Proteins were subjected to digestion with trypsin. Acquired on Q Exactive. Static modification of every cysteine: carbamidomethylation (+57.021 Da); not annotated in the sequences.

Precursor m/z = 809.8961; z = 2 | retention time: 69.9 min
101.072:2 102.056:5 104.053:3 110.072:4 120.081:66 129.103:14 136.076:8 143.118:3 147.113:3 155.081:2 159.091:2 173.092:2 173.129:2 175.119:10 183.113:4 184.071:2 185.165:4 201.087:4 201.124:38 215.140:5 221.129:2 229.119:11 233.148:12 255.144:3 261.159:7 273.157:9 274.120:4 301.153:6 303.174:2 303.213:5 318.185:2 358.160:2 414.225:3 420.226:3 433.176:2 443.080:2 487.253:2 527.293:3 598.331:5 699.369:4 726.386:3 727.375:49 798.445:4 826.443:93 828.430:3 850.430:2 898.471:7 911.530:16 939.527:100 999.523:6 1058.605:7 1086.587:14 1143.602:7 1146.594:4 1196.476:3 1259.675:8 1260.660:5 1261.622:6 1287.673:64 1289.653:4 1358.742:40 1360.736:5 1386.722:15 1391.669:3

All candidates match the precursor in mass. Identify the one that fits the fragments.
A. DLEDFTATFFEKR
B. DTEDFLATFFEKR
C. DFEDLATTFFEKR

Chosen: A (DLEDFTATFFEKR).

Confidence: 0.99
Ion assignments:
120.081,imm. F
201.124,a2
229.119,b2
175.119,y1
898.471,y7
999.523,y8
1261.622,y10
303.213,y2
102.056,imm. E
1146.594,y9
726.386,y5
414.225,y6++
358.160,b3
Further peaks fit a co-eluting peptide: RQELAEVLFGSGVIT (2+), giving y2 233.148, b4 527.293, b5 598.331, b6 727.375, b7 826.443, b8 939.527, b9 1086.587, b12 1287.673